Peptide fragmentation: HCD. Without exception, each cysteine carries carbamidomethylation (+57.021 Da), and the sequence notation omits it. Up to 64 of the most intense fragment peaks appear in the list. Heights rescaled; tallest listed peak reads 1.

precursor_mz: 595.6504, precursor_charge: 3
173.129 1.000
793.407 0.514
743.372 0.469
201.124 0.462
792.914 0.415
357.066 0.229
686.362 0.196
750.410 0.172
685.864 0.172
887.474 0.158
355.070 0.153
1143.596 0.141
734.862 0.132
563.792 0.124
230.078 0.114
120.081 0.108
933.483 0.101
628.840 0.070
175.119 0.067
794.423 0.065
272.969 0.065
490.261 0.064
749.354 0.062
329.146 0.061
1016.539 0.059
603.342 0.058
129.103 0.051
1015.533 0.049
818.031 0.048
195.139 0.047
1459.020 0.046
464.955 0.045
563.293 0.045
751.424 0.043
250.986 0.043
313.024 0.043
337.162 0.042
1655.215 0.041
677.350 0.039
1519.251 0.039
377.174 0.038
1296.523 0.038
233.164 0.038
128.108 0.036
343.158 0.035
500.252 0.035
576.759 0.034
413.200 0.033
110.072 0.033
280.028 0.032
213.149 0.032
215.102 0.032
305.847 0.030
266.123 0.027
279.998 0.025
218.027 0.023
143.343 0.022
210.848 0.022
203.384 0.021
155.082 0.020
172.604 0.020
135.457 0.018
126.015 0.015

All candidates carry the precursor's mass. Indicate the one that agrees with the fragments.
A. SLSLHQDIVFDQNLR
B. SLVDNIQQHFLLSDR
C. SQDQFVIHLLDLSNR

Answer B: SLVDNIQQHFLLSDR. For the b and y ions, the match counts are 3 for A, 13 for B and 1 for C.

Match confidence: 0.99
Peak assignments:
- 110.072: imm. H
- 120.081: imm. F
- 173.129: a2
- 175.119: y1
- 201.124: b2
- 215.102: internal VD
- 230.078: internal DN
- 266.123: internal QH
- 329.146: internal VDN
- 377.174: y3
- 490.261: y4
- 563.293: y9-H2O++
- 563.792: y9-NH3++
- 603.342: y5
- 628.840: y10++
- 677.350: y11-NH3++
- 685.864: y11++
- 686.362: y11++ 13C
- 734.862: y12-NH3++
- 743.372: y12++
- 750.410: y6
- 792.914: y13++
- 887.474: y7
- 1015.533: y8
- 1016.539: y8 13C
- 1143.596: y9